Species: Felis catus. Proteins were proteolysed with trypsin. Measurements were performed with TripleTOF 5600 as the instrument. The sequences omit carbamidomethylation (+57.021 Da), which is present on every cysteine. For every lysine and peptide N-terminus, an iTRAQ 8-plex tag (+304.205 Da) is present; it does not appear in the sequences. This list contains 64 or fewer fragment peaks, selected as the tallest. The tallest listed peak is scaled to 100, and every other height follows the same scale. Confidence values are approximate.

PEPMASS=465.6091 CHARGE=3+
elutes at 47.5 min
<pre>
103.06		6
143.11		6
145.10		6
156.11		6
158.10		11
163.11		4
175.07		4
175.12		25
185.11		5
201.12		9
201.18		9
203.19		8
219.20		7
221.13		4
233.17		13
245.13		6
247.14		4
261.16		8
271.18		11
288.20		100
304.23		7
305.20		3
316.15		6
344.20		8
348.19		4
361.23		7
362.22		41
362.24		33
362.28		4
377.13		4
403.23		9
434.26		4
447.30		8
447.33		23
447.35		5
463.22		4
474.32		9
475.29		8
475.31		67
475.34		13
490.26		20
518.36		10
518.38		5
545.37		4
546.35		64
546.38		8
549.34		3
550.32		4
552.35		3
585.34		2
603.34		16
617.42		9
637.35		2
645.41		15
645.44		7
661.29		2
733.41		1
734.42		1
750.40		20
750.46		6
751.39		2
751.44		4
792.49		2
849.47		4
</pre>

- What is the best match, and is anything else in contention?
  GLAVFISDIR, 99%

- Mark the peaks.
  158.10 [y1-NH3], 175.12 [y1], 247.14 [int. VF], 261.16 [int. FI], 271.18 [y2-NH3], 288.20 [y2], 348.19 [int. FIS], 362.24 [b1], 403.23 [y3], 447.33 [a2], 475.31 [b2], 490.26 [y4], 518.36 [a3], 546.35 [b3], 585.34 [y5-H2O], 603.34 [y5], 617.42 [a4], 645.41 [b4], 750.40 [y6], 792.49 [b5], 849.47 [y7]

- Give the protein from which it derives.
  AP-2 complex subunit alpha (AP2A1, A0ABI7ZEH1), residues 12 to 21 (shared; other genes: 1).

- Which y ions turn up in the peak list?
  y1, y2, y3, y4, y5, y6 and y7.

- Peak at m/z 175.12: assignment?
  m/z 175.12 is y1: the last residue (R), charge 1+.

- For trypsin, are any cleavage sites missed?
  No missed cleavages.